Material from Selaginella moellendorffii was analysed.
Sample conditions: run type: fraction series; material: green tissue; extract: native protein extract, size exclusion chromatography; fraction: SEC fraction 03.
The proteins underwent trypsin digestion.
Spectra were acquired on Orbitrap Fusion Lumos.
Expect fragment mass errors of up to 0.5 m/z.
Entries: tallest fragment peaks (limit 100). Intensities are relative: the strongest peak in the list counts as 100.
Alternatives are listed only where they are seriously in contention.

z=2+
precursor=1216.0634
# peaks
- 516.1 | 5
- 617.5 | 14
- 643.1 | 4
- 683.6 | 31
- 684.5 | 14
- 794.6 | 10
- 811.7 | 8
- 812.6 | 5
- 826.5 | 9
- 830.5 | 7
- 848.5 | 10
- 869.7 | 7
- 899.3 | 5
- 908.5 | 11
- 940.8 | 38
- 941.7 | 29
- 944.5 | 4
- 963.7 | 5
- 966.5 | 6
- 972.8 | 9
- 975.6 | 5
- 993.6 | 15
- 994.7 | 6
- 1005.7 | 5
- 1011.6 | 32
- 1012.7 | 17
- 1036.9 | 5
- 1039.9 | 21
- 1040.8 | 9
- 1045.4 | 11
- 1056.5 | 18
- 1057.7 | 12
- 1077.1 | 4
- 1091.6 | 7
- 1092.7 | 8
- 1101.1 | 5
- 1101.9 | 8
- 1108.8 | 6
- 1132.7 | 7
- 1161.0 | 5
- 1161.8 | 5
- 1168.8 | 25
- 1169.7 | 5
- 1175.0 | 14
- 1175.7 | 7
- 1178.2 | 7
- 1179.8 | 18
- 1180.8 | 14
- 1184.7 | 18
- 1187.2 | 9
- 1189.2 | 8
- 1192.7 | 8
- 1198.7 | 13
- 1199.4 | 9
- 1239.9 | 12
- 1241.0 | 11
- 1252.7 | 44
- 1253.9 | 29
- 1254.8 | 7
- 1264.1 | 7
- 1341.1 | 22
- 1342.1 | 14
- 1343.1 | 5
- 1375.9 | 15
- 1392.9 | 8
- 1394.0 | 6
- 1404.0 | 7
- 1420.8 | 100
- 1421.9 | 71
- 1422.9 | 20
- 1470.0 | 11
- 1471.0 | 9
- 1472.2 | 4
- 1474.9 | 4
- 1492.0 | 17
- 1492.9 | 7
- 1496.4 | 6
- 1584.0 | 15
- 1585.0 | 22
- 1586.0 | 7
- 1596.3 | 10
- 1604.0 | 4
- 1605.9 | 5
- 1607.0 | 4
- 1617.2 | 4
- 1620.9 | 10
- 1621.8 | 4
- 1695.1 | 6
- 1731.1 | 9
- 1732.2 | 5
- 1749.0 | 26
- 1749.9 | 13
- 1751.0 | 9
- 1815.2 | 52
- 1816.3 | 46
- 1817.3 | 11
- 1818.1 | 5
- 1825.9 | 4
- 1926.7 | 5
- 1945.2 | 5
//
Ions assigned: 683.6 is y7, 811.7 is y8 +Q, 940.8 is y9 +E, 1039.9 is y10 +V, 1168.8 is y11 +E, 1239.9 is y12 +A, 1341.1 is y13 +T, 1470.0 is y14 +E, 1617.2 is y15 +M(ox), 1815.2 is y17 +PT, 972.8 is y18++ +E, 1036.9 is y19++ +Q, 617.5 is b5, 1091.6 is b9, 1192.7 is b10 +T, 1392.9 is b12 +AE, 1492.0 is b13 +V, 1620.9 is b14 +E, 1749.0 is b15 +Q, 794.6 is y8-NH3, 944.5 is b8-H2O, 1175.7 is b10-NH3, 1375.9 is b12-NH3, 1474.9 is b13-NH3, 1604.0 is b14-NH3, 684.5 is y7 isotope, 1040.8 is y10 isotope, 1169.7 is y11 isotope, 1241.0 is y12 isotope, 1342.1 is y13 isotope, 1394.0 is b12 isotope, 1471.0 is y14 isotope, 1492.9 is b13 isotope, 1621.8 is b14 isotope, 1749.9 is b15 isotope, 1816.3 is y17 isotope
Match: TEEQEPTM(ox)ETAEVEQPALGTPK (99%)
Molecular formula: C101H163N25O42S | Calculated monoisotopic mass: 2430.1108 Da | Intensity explained: 39% | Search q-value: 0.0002 | Source protein: Uncharacterized protein (SELMODRAFT_443333, D8S0I6) | Residues: 976-997 | Protein's organism: Selaginella moellendorffii | Observed mass: 2430.112 Da